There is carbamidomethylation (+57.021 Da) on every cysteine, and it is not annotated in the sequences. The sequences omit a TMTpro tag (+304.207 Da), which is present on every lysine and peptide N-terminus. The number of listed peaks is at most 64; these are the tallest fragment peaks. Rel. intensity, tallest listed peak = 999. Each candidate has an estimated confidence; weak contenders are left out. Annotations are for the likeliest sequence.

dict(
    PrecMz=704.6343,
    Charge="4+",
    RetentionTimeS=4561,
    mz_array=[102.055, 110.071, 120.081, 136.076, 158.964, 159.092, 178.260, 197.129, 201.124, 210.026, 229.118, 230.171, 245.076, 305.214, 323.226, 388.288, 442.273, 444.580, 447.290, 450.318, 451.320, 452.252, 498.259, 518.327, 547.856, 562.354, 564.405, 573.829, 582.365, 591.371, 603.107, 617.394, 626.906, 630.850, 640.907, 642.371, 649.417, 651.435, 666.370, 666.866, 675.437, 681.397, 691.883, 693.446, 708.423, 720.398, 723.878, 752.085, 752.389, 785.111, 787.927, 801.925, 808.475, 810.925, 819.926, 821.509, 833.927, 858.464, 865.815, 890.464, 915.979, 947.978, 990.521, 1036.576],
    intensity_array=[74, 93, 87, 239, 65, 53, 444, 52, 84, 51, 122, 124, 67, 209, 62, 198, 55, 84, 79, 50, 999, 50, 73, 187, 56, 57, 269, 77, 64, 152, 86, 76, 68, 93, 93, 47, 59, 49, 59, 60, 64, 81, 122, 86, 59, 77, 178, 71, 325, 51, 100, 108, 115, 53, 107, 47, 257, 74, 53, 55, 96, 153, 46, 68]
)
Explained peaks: {"451.320": "y1", "752.389": "b8^2", "564.405": "y2", "833.927": "b9^2", "136.076": "immonium Y", "305.214": "tag ion", "723.878": "b7^2", "947.978": "b11^2", "229.118": "ID internal", "808.475": "y4", "630.850": "b5^2", "120.081": "immonium F", "693.446": "y3", "201.124": "ID-28 internal", "573.829": "b4^2", "102.055": "immonium E", "1036.576": "y6", "245.076": "DE internal", "675.437": "y3-18", "666.866": "b6^2 13C", "666.370": "b6^2", "890.464": "b10^2", "452.252": "b1"}
Proposed sequence: M(ox)FDKNADGYIDLDELK
Est. probability: 99%
Chemical formula: C107[13C]21H202N22[15N]6O39S
Theoretical neutral mass: 2814.4931 Da
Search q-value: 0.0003
Source protein: Troponin C, slow skeletal and cardiac muscles (Tnnc1, P19123)
Protein's organism: Mus musculus

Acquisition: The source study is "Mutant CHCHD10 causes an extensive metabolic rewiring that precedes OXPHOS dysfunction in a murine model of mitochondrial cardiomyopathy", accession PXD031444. The analysed material came from Mus musculus. Experimental condition: material: heart. For digestion, trypsin was used. Which instrument and fragmentation? Orbitrap Fusion Lumos and HCD.